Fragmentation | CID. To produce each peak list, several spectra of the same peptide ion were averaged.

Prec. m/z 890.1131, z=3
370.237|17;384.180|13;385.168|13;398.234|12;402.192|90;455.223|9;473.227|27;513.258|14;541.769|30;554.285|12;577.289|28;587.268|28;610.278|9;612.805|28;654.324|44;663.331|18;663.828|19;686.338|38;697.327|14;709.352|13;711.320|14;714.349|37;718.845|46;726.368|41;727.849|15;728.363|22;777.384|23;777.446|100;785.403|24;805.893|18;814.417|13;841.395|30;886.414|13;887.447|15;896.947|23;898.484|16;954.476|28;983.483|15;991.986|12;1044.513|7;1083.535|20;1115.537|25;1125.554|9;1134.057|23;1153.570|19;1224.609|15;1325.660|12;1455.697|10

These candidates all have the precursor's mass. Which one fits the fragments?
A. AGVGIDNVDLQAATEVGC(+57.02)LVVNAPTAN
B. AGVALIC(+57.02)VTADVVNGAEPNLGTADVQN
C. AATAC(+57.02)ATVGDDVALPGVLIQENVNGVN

A - AGVGIDNVDLQAATEVGC(+57.02)LVVNAPTAN. The number of matched b and y ions is 15 for A, 0 for B and 0 for C.

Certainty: 99%
Peaks accounted for: y4 (402.192), b8 (726.368), y7 (686.338), b9 (841.395), b10 (954.476), y6 (587.268), y5 (473.227), y11 (1115.537), y8 (785.403), b12 (1153.570), a5 (370.237), y9 (898.484), b13 (1224.609), b6 (513.258), y4-H2O (384.180), y4-NH3 (385.168), b5 (398.234), b14 (1325.660), y5-H2O (455.223), b7-NH3 (610.278)